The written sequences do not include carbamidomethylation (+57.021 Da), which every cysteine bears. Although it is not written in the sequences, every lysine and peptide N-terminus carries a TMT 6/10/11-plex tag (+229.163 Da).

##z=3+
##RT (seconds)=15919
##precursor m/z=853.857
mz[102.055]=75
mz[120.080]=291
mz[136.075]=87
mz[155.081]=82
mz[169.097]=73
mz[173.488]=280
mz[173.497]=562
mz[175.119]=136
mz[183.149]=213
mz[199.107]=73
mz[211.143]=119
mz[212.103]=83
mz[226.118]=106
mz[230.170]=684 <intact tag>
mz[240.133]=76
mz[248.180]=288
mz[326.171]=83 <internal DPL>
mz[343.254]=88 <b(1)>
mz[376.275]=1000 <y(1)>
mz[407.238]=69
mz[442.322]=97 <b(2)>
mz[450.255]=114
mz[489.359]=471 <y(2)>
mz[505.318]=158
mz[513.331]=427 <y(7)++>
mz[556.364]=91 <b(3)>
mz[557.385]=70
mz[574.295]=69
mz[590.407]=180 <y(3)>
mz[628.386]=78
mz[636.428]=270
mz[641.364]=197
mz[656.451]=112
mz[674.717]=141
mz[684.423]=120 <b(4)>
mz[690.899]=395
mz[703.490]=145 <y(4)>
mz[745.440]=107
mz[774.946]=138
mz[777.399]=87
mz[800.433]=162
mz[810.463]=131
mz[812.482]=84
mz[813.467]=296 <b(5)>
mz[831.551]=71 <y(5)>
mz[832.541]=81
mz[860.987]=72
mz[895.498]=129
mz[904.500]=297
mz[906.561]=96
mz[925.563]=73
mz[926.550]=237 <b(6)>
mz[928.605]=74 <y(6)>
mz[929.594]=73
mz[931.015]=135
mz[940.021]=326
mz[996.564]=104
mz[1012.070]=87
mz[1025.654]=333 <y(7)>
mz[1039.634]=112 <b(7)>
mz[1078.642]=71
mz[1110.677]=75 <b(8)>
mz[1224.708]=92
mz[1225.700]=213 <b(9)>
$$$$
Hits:
#1 LVNQQ[+0.9840]LLADPLVPPQLTIK - probable, 95%
Mods: deamidation on Q5 | Elemental formula: C113[13C]8H205N25[15N]2O32 | Backbone bonds with an ion: 16 of 18 | Neutral mass: 2558.549 Da | Stretches of unproven order: P10-V12

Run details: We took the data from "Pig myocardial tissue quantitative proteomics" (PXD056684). The material is from Sus scrofa domesticus. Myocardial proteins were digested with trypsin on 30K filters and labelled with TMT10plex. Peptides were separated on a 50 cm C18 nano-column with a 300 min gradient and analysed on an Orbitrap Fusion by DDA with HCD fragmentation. The sample: strain: Large White; material: myocardial tissue. Digest: trypsin. MS instrument: Orbitrap Fusion | fragmentation: HCD.